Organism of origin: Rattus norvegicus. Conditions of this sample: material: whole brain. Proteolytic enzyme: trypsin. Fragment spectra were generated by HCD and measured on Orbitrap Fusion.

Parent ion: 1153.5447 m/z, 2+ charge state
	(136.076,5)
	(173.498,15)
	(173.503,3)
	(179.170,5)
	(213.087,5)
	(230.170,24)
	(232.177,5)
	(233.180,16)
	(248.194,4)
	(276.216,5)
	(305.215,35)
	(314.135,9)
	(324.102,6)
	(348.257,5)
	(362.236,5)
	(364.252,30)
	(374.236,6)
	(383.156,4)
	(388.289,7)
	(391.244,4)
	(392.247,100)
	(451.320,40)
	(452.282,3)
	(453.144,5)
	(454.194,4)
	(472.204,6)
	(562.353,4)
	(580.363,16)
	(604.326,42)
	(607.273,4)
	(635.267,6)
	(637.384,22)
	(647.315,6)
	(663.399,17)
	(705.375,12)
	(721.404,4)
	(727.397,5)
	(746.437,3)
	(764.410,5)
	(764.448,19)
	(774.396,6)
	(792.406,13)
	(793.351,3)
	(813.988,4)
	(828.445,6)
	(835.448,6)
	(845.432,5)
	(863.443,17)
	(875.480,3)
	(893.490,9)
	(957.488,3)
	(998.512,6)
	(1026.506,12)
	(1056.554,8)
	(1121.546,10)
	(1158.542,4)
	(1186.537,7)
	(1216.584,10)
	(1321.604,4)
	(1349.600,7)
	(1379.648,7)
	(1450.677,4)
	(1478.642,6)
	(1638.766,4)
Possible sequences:
1) (tmtpro)-SPDTSAYC(cam)YETM(ox)EK(tmtpro): 0.99
Modifications: a TMTpro tag on the N-terminus, carbamidomethylation on C8, oxidation on M12 and a TMTpro tag on K14; Formula: C86[13C]14H154N18[15N]4O35S2; Precursor error: +0.4 ppm; Bond coverage: 12 of 13; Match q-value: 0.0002; Neutral mass: 2305.075 Da; Residues whose order the peaks leave open: P2-D3
Identified fragments:
	(136.076,5) imm(Y)
	(173.498,15) unassigned
	(173.503,3) unassigned
	(179.170,5) unassigned
	(213.087,5) internal PD
	(230.170,24) unassigned
	(232.177,5) unassigned
	(233.180,16) unassigned
	(248.194,4) unassigned
	(276.216,5) unassigned
	(305.215,35) tag ion
	(314.135,9) internal PDT
	(324.102,6) internal YC(cam)
	(348.257,5) unassigned
	(362.236,5) unassigned
	(364.252,30) a1
	(374.236,6) unassigned
	(383.156,4) unassigned
	(388.289,7) unassigned
	(391.244,4) unassigned
	(392.247,100) b1
	(451.320,40) y1
	(452.282,3) unassigned
	(453.144,5) internal C(cam)YE
	(454.194,4) unassigned
	(472.204,6) internal PDTSA
	(562.353,4) y2-H2O
	(580.363,16) y2
	(604.326,42) b3
	(607.273,4) unassigned
	(635.267,6) internal PDTSAY
	(637.384,22) unassigned
	(647.315,6) unassigned
	(663.399,17) y3-CH4SO
	(705.375,12) b4
	(721.404,4) unassigned
	(727.397,5) y3
	(746.437,3) unassigned
	(764.410,5) a5
	(764.448,19) y4-CH4SO
	(774.396,6) b5-H2O
	(792.406,13) b5
	(793.351,3) unassigned
	(813.988,4) unassigned
	(828.445,6) y4
	(835.448,6) a6
	(845.432,5) b6-H2O
	(863.443,17) b6
	(875.480,3) unassigned
	(893.490,9) y5-CH4SO
	(957.488,3) y5
	(998.512,6) a7
	(1026.506,12) b7
	(1056.554,8) y6-CH4SO
	(1121.546,10) precursor-CH4SO++
	(1158.542,4) a8
	(1186.537,7) b8
	(1216.584,10) y7-CH4SO
	(1321.604,4) a9
	(1349.600,7) b9
	(1379.648,7) y8-CH4SO
	(1450.677,4) y9-CH4SO
	(1478.642,6) b10
	(1638.766,4) y11-CH4SO